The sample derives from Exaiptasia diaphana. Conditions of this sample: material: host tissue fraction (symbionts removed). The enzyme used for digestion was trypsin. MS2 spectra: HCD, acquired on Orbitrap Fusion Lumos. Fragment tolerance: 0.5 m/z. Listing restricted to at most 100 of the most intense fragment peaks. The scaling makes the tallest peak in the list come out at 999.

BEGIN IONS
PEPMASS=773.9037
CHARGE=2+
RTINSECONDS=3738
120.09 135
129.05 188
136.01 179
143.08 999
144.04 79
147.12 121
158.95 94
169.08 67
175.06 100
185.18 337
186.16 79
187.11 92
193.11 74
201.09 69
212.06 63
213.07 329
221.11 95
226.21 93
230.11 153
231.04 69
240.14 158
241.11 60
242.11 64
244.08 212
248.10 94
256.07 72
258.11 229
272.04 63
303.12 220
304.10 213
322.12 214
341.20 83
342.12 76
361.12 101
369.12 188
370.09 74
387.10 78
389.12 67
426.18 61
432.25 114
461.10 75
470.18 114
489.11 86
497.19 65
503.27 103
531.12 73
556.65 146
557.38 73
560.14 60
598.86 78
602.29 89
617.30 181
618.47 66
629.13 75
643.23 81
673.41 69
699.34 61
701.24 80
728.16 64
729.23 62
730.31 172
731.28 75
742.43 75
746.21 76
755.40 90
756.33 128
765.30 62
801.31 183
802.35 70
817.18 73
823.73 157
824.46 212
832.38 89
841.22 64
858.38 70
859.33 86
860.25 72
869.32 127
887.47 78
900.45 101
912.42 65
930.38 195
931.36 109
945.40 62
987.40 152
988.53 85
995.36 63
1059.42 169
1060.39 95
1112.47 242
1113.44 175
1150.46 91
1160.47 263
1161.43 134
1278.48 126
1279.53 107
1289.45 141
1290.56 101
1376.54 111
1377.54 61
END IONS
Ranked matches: {"(+57.02)-LSETEEALNAALTK": "80%"}
Fragment annotation: a1 at 143.08, y11 at 1160.47, b2 at 258.11, y9 at 930.38, y1-H2O at 129.05, b3-H2O at 369.12, y8 at 801.31, y6 or b5 at 617.30, y7 at 730.31, y10 at 1059.42, a2 or y2-H2O at 230.11, y12 at 1289.45, y11 isotope at 1161.43, y1 at 147.12, y4 at 432.25, b4-H2O at 470.18, y13 at 1376.54, y9 isotope at 931.36, y5 at 503.27, y3 at 361.12, y12 isotope at 1290.56, y10 isotope at 1060.39, y2 at 248.10, b3 at 387.10, b6 at 746.21, y7 isotope at 731.28, b7 at 817.18, y8 isotope at 802.35, b6-H2O at 728.16, y13 isotope at 1377.54